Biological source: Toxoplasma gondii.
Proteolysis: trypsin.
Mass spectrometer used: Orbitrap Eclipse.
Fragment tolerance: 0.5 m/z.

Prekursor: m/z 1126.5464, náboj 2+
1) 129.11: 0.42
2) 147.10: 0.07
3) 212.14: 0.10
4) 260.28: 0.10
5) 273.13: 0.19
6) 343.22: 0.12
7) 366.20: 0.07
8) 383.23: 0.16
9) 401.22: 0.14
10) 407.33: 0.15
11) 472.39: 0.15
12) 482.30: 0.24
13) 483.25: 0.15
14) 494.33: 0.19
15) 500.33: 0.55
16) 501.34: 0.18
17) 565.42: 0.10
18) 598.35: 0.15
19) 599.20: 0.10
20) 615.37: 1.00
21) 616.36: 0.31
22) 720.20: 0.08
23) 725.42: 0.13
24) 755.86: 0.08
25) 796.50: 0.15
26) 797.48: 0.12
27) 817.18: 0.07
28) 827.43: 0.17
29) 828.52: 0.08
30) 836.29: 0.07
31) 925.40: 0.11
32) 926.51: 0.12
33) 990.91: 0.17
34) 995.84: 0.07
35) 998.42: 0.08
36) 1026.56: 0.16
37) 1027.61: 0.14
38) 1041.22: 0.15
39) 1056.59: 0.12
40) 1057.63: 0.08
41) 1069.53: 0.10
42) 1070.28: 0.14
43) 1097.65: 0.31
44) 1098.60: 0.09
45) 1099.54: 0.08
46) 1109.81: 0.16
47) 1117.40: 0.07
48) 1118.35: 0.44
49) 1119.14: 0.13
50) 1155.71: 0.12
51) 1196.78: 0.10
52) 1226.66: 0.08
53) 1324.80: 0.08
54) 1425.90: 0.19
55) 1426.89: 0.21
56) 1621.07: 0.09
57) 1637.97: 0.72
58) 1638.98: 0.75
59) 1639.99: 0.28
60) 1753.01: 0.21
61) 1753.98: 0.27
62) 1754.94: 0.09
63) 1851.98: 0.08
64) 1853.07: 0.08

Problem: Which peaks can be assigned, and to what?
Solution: 129.11: y1-H2O, 147.10: y1, 260.28: y2, 273.13: b3, 383.23: b4-H2O, 401.22: b4, 407.33: y3, 472.39: a5, 482.30: b5-H2O, 494.33: y4, 500.33: b5, 501.34: b5 isotope, 565.42: y5, 598.35: b6-NH3, 615.37: b6, 616.36: b6 isotope, 725.42: y6, 796.50: y7, 827.43: b8, 828.52: b8 isotope, 925.40: y8, 926.51: y18++, 1026.56: y9, 1041.22: y20++, 1056.59: b11, 1057.63: b11 isotope, 1069.53: y21++, 1097.65: y10, 1098.60: y10 isotope, 1117.40: precursor-H2O++, 1155.71: b12, 1196.78: y11, 1226.66: b13, 1324.80: y13, 1425.90: y14, 1426.89: y14 isotope, 1637.97: y16, 1638.98: y16 isotope, 1753.01: y17, 1753.98: y17 isotope, 1851.98: y18, 1853.07: y18 isotope

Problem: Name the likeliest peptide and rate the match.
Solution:
  NGTKVDPDTGAVATEAC(+57.02)ASFLK 99%

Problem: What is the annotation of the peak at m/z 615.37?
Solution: The ion b6 accounts for m/z 615.37: the first 6 residues (NGTKVD), charge 1+.

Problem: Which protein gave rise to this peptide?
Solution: Uncharacterized protein (TGME49_206480, A0A125YZ97), residues 179 to 200.

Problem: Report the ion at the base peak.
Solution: m/z 615.37, ion b6, the first 6 residues (NGTKVD), charge 1+.

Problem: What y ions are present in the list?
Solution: y1, y2, y3, y4, y5, y6, y7, y8, y9, y10, y11, y13, y14, y16, y17, y18, y20 and y21.